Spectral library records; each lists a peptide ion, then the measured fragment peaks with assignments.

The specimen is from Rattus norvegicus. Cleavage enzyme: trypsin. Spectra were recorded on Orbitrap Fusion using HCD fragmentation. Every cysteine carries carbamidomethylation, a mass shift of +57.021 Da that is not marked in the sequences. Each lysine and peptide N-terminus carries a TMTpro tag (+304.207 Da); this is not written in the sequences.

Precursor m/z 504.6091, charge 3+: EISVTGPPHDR
155.081 9 GP internal
158.092 7 y1-NH3
159.076 3 TG internal
159.113 11
175.119 65 y1
183.113 4 IS-H2O internal
201.124 5 IS internal
212.139 4
212.722 16
214.106 9 y3(2+)
230.170 8
233.180 4
235.119 16 PH internal
248.194 3
253.093 8 HD internal
262.632 13 y4(2+)
270.145 4
290.146 11 y2
305.214 18 intact tag
308.685 4
311.159 26 y5(2+)
317.690 3
322.241 9
323.225 7
339.669 4 y6(2+)
349.162 3
350.146 5 PHD internal
364.830 6
366.826 5
367.172 6
404.283 3
406.262 13 a1
410.179 4 y3-NH3
426.833 4
427.205 15 y3
433.254 3
434.257 100 b1
444.314 5
447.199 14 PPHD internal
451.320 6
464.226 6
465.209 3
507.231 7 y4-NH3
519.346 12 a2
524.258 73 y4
546.338 3
547.341 63 b2
561.278 7
603.298 5 y5-H2O
604.284 3 y5-NH3
604.363 4
606.379 10 a3
616.362 75 b3-H2O
621.310 29 y5
633.370 4
634.373 97 b3
661.305 4 y6-NH3
678.332 41 y6
705.446 8 a4
715.431 9 b4-H2O
733.442 9 b4
735.353 4
779.379 36 y7
891.509 3 b6
P(correct): 0.99